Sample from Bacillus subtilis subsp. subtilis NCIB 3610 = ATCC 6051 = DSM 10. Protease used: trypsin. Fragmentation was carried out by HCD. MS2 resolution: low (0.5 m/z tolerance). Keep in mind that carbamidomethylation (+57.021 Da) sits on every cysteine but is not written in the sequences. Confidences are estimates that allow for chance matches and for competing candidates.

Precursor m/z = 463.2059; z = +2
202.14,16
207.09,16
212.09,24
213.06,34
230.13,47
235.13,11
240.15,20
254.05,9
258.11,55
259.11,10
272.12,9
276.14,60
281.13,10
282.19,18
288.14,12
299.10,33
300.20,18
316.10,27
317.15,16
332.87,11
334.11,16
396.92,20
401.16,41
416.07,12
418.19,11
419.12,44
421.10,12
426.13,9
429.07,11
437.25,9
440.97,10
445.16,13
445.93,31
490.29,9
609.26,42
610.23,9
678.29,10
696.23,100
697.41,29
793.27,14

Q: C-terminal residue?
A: Lysine (K).

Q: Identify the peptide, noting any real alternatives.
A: DNSFWEK (0.95)

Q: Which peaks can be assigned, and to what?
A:
m/z 202.14: a2
m/z 212.09: b2-H2O
m/z 213.06: b2-NH3
m/z 230.13: b2
m/z 276.14: y2
m/z 299.10: b3-H2O
m/z 445.16: y3-NH3
m/z 609.26: y4
m/z 610.23: y4 isotope
m/z 678.29: y5-H2O
m/z 696.23: y5
m/z 697.41: y5 isotope

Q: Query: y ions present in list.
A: y2, y4 and y5.

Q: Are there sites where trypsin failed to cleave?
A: None were missed.